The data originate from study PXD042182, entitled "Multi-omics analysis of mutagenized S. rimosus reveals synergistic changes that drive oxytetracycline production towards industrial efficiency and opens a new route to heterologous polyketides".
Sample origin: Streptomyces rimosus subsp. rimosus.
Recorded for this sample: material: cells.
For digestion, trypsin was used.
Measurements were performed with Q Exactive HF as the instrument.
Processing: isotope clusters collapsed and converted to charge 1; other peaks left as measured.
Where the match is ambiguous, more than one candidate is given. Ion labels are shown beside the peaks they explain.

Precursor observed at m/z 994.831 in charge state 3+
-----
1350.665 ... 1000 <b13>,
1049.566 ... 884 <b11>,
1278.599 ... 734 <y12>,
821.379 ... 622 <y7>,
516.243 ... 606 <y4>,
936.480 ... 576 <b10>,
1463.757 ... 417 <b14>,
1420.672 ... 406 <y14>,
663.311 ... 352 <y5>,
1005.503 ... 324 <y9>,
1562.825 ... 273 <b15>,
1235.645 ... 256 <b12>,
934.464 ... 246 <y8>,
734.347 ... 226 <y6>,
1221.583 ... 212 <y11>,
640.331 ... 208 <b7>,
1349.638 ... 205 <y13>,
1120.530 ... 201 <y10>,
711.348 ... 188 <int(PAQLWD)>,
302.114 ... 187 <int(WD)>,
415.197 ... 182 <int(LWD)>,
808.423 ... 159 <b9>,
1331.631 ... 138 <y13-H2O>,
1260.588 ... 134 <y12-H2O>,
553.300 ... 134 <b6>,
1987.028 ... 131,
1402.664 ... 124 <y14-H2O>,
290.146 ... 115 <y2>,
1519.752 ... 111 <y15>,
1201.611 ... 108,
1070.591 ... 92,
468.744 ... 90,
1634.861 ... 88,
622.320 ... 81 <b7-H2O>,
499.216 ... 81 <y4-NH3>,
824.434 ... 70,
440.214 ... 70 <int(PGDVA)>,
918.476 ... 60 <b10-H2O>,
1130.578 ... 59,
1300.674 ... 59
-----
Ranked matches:
1) LPGDVASPAQLWDLVAAGTDAISAFPEDR, probability 0.99
Molecular formula: C133H204N34O44
Intensity explained: 93%
Backbone bonds with an ion: 20 of 28
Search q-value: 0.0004
Protein: Phenolphthiocerol synthesis polyketide synthase type I Pks15/1 (SRIMR7_01380, A0ABY3YSA7)
Protein positions: 51-79
Organism: Streptomyces rimosus
Order taken from the database: L1-A6, P8-A9, P26-E27, D28-R29